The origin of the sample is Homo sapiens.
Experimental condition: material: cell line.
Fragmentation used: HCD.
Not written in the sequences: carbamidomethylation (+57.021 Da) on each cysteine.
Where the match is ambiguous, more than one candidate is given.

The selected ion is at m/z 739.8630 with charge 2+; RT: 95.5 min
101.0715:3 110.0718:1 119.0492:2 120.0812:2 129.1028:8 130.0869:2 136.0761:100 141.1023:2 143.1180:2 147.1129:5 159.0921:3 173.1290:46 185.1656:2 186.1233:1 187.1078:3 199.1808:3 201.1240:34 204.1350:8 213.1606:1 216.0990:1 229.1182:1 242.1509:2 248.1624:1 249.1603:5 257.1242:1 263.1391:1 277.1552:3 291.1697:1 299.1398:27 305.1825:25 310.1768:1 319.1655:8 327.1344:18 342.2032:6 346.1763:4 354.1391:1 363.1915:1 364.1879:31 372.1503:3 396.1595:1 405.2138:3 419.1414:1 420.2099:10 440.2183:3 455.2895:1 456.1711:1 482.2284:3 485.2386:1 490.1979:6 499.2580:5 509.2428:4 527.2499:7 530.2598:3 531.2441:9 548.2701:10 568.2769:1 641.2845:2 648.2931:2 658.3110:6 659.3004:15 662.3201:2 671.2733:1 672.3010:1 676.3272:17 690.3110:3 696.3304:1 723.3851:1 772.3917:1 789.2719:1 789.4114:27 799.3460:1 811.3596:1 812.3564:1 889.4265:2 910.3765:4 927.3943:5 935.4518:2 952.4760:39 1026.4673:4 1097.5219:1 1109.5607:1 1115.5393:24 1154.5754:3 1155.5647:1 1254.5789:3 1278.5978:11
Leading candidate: SLYYYIQQDTKG
How sure: 99%
Mods: none; Formula: C68H99N15O22; Calculated monoisotopic mass: 1477.7089 Da; Mass error: +1.7 ppm; Intensity explained: 84%; Bond coverage: 9 of 11; Observed mass: 1477.711 Da; Order taken from the database: S1-L2, K11-G12
Ions assigned:
101.0715: Q immonium
136.0761: Y immonium
173.1290: a2
186.1233: y2-H2O
187.1078: y2-NH3
201.1240: b2
204.1350: y2
242.1509: int. IQ
249.1603: int. LY-CO
257.1242: int. QQ
277.1552: int. LY
299.1398: int. YY-CO
305.1825: y3
327.1344: int. YY
346.1763: b3-H2O
364.1879: b3
372.1503: int. QQD
405.2138: int. YIQ
420.2099: y4
440.2183: int. LYY
485.2386: int. IQQD
490.1979: int. YYY
499.2580: a4
509.2428: b4-H2O
527.2499: b4
530.2598: y5-H2O
531.2441: y5-NH3
548.2701: y5
568.2769: int. YYIQ
658.3110: y6-H2O
659.3004: y6-NH3
662.3201: a5
672.3010: b5-H2O
676.3272: y6
690.3110: b5
772.3917: y7-NH3
789.4114: y7
935.4518: y8-NH3
952.4760: y8
1097.5219: y9-H2O
1115.5393: y9
1278.5978: y10